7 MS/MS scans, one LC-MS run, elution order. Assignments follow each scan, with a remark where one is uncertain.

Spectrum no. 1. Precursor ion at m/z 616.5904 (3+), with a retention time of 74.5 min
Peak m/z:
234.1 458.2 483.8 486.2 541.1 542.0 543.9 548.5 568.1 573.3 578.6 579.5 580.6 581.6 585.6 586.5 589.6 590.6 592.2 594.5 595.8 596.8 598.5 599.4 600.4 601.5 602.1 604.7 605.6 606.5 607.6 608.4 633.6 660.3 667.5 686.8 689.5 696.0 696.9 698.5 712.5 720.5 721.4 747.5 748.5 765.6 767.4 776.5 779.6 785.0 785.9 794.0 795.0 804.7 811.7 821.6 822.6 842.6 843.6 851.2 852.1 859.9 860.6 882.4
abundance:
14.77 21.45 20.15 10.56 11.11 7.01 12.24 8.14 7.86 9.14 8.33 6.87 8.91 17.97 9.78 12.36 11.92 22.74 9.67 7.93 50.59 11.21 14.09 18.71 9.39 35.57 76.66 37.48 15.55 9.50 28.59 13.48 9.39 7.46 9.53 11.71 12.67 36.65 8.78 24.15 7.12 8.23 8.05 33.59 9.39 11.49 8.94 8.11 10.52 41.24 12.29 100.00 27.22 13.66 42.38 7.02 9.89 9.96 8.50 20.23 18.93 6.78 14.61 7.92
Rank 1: QEPPE[+57.0215]EDSPSSSAGMDK
Probability correct: 15%
Not ruled out: QEPPEE[+57.0215]DSPSSSAGMDK (confidence 10%); [+57.0215]-QEPPEEDSPSSSAGMDK (confidence 10%)
Matched peaks for the first candidate: [(483.8, "y10^2"), (568.1, "b10-H2O^2"), (747.5, "y14^2"), (767.4, "b6"), (785.0, "b15-H2O^2"), (794.0, "b15^2"), (860.6, "y16^2"), (882.4, "b7")]

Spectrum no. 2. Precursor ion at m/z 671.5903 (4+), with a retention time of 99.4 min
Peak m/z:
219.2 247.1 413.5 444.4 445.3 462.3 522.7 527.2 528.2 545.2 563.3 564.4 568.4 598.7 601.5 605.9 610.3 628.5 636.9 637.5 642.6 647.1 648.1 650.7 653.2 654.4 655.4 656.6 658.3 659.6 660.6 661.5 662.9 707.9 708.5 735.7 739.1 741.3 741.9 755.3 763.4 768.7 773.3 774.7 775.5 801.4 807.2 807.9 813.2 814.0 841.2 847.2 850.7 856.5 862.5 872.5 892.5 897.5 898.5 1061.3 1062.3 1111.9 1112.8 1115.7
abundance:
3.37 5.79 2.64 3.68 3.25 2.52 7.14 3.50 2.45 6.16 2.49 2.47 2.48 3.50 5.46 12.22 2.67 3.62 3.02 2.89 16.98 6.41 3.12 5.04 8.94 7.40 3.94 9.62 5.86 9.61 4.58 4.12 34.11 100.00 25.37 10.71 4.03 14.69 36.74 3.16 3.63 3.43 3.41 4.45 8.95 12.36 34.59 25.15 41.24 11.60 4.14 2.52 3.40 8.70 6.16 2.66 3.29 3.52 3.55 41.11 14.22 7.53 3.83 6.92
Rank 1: VFNTTPDDLDLHVIYDVSH[+57.0215]NIAK
Probability correct: 40%
Not ruled out: VFNTTPDDLDLHVIYD[+57.0215]VSHNIAK (confidence 15%); VFNTTPDDLDLH[+57.0215]VIYDVSHNIAK (confidence 10%)
Matched peaks for the first candidate: [(219.2, "a2"), (247.1, "b2"), (462.3, "b4"), (545.2, "b5-H2O"), (563.3, "b5"), (707.9, "y18^3"), (708.5, "y6-H2O"), (735.7, "y19-H2O^3 or y19-NH3^3"), (775.5, "b7"), (813.2, "y21^3"), (841.2, "y14^2"), (897.5, "y15^2"), (1061.3, "y18^2")]

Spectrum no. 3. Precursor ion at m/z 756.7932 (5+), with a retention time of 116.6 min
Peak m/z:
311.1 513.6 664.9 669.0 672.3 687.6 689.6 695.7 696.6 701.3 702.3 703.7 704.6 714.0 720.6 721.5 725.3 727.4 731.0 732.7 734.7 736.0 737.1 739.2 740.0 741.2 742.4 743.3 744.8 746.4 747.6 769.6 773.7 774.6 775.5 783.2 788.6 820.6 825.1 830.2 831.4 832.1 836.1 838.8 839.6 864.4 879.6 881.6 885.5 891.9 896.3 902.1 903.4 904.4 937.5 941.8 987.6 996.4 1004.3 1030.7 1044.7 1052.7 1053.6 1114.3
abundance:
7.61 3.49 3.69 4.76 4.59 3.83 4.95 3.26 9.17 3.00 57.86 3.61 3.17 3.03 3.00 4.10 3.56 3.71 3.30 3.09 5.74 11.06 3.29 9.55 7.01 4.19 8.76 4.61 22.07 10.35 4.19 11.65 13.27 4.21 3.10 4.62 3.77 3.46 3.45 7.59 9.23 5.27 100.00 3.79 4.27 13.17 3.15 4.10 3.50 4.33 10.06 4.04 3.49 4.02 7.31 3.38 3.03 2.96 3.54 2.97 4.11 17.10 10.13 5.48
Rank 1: QAQIPLAAVIKPFADIPSNETPLYLVNHGESGPVR with a calcium ion in place of two protons (+37.947 Da) (unlocalised)
Probability correct: 40%
Matched peaks: [(701.3, "y7"), (702.3, "y19^3"), (769.6, "y14^2"), (773.7, "b15-H2O^2"), (864.4, "a9"), (987.6, "b10-H2O"), (1052.7, "y19^2")]

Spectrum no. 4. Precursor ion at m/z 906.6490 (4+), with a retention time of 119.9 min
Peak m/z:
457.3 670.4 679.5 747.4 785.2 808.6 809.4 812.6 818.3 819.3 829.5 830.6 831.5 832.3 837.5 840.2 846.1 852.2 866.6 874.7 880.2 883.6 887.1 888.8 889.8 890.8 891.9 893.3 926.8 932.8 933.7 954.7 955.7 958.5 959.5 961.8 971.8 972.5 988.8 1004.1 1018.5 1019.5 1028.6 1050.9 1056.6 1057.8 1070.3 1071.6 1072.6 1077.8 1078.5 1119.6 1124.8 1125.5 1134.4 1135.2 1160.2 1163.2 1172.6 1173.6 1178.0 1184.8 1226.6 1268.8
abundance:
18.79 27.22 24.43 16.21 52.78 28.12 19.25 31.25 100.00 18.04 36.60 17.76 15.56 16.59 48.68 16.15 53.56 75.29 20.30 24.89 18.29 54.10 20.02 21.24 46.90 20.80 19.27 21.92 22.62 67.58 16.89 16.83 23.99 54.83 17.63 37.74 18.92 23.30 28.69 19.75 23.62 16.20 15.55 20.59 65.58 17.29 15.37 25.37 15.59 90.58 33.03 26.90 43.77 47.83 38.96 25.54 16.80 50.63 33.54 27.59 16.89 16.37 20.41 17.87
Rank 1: HDSEQDNSDNNTIFVQGLGENVTIESVADYFK with a calcium ion in place of two protons (+37.947 Da) (unlocalised)
Probability correct: 40%
Matched peaks: [(457.3, "y3"), (679.5, "b12^2"), (829.5, "y7"), (830.6, "y7 isotope"), (954.7, "y17^2"), (958.5, "y8"), (959.5, "y8 isotope"), (1004.1, "y18^2"), (1071.6, "y9"), (1072.6, "y9 isotope"), (1077.8, "y19^2"), (1134.4, "y20^2"), (1172.6, "y10"), (1173.6, "y10 isotope"), (1184.8, "y21^2"), (1226.6, "b22^2")]

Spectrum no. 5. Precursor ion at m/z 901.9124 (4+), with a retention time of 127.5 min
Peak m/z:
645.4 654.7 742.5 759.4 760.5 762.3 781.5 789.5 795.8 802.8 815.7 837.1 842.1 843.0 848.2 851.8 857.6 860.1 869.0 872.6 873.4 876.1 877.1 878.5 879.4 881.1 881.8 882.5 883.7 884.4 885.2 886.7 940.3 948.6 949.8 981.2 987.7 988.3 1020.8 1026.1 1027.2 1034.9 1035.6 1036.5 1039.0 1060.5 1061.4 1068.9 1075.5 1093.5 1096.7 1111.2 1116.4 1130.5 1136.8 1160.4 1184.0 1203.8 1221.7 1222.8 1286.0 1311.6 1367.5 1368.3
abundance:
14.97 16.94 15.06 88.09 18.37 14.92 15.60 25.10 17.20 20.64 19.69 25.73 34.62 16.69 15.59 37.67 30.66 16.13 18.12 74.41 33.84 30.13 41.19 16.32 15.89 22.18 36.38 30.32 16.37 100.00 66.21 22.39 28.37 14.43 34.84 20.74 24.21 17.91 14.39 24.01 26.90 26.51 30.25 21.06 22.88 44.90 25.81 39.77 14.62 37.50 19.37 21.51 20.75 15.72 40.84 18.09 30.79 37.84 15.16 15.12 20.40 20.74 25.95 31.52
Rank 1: TPEVTC[+57.0215]VVVDVSQDDPEVQFTWYINNEQVR, carrying a calcium ion in place of two protons (+37.947 Da) at an undetermined site
Probability correct: 40%
Matched peaks: [(645.4, "y5"), (759.4, "y6"), (760.5, "y6 isotope"), (842.1, "b15^2"), (872.6, "y7"), (873.4, "y7 isotope"), (886.7, "b8"), (1035.6, "y8"), (1036.5, "y8 isotope"), (1068.9, "b19^2"), (1160.4, "y18^2"), (1203.8, "y19^2"), (1221.7, "y9"), (1286.0, "b22^2"), (1367.5, "b23^2")]

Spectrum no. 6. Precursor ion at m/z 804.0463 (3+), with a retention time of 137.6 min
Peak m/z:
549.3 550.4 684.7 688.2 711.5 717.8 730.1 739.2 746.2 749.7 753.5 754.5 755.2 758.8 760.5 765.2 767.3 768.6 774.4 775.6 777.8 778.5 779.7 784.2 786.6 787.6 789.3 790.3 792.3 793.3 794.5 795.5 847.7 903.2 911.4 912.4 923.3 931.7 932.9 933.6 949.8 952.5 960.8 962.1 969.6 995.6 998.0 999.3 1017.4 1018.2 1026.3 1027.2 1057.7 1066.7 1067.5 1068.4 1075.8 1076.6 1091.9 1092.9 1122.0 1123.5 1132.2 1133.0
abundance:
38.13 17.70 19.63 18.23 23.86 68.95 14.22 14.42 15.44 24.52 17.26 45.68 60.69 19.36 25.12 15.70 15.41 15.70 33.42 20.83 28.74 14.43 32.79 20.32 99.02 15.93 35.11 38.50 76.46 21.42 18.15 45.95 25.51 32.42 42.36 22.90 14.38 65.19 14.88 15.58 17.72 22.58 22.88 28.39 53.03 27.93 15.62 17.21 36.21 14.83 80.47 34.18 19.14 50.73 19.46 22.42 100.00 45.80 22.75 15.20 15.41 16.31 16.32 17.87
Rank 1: FLVLDEADGLLSQGYSDFINR with a calcium ion in place of two protons (+37.947 Da) (unlocalised)
Probability correct: 90%
Matched peaks: [(549.3, "y4"), (550.4, "y4 isotope"), (730.1, "b14^2"), (754.5, "y13^2"), (789.3, "y6"), (847.7, "y15^2"), (931.7, "b17^2"), (952.5, "y7"), (969.6, "y17^2"), (1026.3, "y18^2"), (1075.8, "y19^2"), (1132.2, "y20^2")]

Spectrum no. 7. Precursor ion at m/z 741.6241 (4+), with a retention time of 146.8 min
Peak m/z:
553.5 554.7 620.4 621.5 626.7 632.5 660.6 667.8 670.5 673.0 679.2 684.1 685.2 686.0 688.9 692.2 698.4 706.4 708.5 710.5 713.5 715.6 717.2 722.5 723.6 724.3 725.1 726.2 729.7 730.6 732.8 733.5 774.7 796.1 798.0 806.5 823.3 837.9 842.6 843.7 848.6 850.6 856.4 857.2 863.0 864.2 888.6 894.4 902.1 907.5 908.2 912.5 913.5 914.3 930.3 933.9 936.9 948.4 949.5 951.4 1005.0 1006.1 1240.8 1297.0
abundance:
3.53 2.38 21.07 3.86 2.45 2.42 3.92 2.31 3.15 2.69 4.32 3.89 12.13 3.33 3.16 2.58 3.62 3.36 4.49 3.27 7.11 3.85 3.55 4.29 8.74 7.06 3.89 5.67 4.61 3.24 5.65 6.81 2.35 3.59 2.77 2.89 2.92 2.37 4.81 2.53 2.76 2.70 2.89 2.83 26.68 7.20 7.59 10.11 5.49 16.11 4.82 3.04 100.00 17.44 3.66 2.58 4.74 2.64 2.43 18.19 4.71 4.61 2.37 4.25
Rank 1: IIGPLEDSELFNQDDFHLLENIILK plus a calcium ion in place of two protons (+37.947 Da), site not determined
Probability correct: 40%
Matched peaks: [(620.4, "y10^2 or y15^3"), (842.6, "y7"), (843.7, "y7 isotope"), (863.0, "b15^2"), (894.4, "y22^3"), (907.5, "y23-H2O^3 or y23-NH3^3"), (913.5, "y23^3")]

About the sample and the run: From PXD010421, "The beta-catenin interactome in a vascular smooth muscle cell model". Species of origin: Rattus norvegicus. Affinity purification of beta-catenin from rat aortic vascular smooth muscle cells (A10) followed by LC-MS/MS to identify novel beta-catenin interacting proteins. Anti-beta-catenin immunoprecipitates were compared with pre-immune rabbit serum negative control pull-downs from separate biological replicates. Experimental condition: strain: A10 (ATCC CRL-1476); material: aortic vascular smooth muscle cells; medium: high glucose DMEM with 10% fetal bovine serum; treatment: rabbit serum control pull-down; extract: immunoprecipitate eluate. Protease for the digest: trypsin. Which instrument and fragmentation? LTQ Orbitrap Elite and CID. Fragment masses are of low resolution, good to about 0.5 m/z.